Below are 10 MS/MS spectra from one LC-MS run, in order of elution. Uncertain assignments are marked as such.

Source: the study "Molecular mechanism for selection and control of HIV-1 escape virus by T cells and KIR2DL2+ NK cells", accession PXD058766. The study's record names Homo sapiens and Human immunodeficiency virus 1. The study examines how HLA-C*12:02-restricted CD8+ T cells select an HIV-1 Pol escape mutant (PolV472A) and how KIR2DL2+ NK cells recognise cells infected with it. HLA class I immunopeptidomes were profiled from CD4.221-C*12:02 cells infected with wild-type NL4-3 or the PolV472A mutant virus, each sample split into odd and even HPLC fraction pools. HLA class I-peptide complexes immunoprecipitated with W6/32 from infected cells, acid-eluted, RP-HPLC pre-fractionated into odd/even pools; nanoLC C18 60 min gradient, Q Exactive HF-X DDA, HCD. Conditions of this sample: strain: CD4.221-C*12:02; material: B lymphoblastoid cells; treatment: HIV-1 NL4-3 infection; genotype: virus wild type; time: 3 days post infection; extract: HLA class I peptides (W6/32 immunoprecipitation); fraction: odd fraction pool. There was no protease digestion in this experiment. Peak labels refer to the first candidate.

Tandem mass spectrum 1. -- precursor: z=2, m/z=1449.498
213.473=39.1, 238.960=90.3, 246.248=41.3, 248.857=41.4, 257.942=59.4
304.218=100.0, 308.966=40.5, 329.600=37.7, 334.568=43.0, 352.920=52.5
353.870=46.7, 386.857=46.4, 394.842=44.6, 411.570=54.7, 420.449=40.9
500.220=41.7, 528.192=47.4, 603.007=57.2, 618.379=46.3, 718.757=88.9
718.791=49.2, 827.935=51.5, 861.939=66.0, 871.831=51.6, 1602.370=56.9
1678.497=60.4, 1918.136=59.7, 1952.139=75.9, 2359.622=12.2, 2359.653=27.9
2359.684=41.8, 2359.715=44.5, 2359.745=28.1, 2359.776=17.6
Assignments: none made
Call: no confident match

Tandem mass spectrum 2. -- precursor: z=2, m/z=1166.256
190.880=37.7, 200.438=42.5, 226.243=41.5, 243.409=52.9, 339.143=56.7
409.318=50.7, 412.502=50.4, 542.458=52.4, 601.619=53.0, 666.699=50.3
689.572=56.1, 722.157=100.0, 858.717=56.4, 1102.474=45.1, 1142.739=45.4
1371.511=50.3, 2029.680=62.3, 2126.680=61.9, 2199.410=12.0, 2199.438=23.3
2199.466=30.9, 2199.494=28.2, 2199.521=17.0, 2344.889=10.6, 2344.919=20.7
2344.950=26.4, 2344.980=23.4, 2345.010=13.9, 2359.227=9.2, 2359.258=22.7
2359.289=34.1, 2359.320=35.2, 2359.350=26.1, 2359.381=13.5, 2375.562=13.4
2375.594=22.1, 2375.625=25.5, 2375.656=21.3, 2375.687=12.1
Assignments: none made
Call: no reliable match

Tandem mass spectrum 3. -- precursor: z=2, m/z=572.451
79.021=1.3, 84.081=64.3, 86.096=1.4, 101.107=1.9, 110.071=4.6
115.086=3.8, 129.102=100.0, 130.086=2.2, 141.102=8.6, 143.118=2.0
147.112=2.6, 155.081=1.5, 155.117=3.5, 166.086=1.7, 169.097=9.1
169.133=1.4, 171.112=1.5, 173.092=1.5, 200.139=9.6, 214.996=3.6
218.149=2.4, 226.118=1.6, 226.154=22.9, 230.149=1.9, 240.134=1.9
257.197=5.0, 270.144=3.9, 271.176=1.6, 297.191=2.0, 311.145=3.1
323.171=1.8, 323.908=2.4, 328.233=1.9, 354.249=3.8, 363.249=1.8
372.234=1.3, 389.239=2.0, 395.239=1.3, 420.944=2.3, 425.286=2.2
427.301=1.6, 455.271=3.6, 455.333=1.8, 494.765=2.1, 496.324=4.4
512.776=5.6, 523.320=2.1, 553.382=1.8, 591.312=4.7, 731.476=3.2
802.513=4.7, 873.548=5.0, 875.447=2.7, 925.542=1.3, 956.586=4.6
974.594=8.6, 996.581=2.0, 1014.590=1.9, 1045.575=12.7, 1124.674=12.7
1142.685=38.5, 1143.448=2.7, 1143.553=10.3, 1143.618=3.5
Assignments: none made
Call: no confident match

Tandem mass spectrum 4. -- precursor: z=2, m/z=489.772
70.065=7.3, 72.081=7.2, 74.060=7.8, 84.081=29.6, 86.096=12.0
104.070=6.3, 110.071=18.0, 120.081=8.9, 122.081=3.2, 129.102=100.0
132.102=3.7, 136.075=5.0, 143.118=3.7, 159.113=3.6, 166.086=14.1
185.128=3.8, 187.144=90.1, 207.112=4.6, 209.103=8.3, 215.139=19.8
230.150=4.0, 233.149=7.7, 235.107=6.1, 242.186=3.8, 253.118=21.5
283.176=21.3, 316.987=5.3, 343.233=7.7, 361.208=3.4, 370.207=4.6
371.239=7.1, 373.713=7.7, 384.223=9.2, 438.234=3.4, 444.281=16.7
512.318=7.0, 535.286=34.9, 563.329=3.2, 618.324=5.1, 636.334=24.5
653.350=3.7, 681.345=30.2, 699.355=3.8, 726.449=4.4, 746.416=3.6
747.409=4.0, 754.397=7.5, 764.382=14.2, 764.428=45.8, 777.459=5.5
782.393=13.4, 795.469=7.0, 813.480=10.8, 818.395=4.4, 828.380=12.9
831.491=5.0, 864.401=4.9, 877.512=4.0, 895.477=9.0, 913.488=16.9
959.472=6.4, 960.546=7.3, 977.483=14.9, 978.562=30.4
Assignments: none made
Call: unidentified
Seems to contain ions of: TLKTPGKSF/2 at m/z 489.78, with 166.086 = y1 | 215.139 = b2 | 253.118 = y2 | 343.233 = b3 | 438.234 = y4 | 444.281 = b4 | 535.286 = y5 | 636.334 = y6 | 726.449 = b7 | 764.428 = y7 | 813.480 = b8 | 877.512 = y8

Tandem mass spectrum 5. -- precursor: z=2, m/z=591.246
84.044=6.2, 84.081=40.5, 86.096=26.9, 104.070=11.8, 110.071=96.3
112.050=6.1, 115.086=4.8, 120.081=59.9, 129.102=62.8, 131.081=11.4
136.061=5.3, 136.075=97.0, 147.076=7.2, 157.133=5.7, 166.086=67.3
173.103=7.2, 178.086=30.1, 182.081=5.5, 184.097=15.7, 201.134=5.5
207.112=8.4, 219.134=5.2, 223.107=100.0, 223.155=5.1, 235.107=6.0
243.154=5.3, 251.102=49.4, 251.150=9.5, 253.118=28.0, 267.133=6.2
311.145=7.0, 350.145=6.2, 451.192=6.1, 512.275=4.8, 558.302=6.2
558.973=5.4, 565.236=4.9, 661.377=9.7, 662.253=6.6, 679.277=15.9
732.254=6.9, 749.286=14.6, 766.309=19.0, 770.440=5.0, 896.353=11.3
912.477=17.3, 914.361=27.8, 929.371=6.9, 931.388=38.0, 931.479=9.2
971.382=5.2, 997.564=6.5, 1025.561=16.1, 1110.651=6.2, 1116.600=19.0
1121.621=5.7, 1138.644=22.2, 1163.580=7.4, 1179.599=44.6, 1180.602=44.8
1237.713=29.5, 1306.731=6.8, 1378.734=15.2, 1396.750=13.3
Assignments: 166.086 = y1 | 253.118 = y2 | 931.388 = y8 | 251.102 = b2 | 929.371 = b8 | 235.107 = y2-H2O | 914.361 = y8-NH3 | 223.107 = a2 | 350.145 = internal PDH | 451.192 = internal PDHT | 565.236 = internal PDHTN | 679.277 = internal PDHTNN | 110.071 = Imm-H | 120.081 = Imm-F | 136.075 = Imm-Y
Call: YSPDHTNNSF, probability 55%

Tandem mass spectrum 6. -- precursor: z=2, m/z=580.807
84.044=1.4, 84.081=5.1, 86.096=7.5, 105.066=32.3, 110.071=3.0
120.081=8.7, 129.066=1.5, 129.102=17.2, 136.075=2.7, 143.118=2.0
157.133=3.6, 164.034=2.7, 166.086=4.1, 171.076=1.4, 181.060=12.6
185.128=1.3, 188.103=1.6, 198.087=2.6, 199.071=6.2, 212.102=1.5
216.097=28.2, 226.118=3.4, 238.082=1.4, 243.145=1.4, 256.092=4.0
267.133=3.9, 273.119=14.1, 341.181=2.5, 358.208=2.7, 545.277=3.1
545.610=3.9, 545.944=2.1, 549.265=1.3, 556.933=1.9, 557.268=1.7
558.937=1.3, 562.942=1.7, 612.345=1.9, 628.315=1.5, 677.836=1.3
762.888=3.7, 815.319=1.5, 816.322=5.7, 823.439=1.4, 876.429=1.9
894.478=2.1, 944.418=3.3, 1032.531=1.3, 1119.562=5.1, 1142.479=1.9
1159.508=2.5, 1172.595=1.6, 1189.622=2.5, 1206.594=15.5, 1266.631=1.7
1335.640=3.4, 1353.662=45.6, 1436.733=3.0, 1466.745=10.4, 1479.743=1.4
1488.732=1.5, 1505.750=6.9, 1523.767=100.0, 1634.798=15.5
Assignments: 166.086 = y1 | 267.133 = y2 | 549.265 = y5 | 185.128 = b2 | 612.345 = b6 | 823.439 = b8 | 894.478 = b9 | 157.133 = a2 | 84.044 = Imm-Q-NH3 | 84.081 = Imm-K-NH3 | 86.096 = Imm-L/I | 120.081 = Imm-F
Call: AIKGQNPNATF, probability 90%
Backbone bonds with an ion: 5 of 10
Order taken from the database: A1-I2, K3-N6, P7-N8

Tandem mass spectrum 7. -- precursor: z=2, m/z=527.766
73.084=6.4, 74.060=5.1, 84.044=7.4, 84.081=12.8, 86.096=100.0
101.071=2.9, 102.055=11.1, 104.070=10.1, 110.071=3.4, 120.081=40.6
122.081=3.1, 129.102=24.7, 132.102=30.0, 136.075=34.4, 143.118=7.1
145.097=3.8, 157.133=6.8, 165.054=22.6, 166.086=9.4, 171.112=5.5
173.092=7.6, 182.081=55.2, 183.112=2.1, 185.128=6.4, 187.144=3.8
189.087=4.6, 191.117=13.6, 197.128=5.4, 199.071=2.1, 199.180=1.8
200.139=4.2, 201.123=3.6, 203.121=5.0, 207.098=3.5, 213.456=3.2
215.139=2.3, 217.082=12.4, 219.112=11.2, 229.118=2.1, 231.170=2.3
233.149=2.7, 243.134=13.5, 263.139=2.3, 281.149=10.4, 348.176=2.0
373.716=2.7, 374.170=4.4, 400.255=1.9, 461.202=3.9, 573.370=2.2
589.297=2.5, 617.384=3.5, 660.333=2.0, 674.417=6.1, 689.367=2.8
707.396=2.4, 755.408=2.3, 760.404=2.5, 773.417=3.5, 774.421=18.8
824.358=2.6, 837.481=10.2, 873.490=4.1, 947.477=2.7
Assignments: none made
Call: none found

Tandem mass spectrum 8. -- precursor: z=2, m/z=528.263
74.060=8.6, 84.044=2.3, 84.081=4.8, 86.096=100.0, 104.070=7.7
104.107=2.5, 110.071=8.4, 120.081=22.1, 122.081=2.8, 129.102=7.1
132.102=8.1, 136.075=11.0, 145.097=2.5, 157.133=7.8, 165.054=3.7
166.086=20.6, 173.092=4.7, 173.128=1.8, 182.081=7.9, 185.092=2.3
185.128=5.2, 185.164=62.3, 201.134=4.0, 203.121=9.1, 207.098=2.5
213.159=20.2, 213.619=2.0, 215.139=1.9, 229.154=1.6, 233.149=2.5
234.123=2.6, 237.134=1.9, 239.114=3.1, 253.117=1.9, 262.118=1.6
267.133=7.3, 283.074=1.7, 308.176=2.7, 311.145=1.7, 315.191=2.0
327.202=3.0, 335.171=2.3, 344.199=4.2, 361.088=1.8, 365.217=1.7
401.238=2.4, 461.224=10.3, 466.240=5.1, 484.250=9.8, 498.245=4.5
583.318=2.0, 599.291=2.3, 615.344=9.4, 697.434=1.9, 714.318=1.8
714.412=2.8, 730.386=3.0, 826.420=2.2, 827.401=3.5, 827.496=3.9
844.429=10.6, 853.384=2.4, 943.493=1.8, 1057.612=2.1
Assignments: none made
Call: unknown

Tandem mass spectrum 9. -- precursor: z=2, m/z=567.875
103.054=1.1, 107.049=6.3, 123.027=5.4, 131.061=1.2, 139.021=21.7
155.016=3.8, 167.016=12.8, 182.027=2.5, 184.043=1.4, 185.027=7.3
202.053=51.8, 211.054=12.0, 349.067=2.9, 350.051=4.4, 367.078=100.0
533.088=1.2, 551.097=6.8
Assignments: none made
Call: unknown

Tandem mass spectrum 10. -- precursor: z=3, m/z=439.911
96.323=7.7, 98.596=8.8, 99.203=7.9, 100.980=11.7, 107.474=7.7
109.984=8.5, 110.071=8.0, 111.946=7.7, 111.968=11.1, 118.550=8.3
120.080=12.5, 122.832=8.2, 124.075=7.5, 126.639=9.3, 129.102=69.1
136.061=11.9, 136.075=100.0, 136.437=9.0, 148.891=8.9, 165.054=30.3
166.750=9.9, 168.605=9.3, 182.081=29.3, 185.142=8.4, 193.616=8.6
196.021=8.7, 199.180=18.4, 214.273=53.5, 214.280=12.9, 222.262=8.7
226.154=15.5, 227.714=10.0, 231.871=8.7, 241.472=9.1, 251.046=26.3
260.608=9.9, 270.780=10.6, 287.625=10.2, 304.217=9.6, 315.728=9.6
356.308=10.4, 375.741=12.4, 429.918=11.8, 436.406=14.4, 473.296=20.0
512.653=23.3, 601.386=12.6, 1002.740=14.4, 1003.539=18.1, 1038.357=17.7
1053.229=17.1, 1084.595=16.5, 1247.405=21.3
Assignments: none made
Call: not identified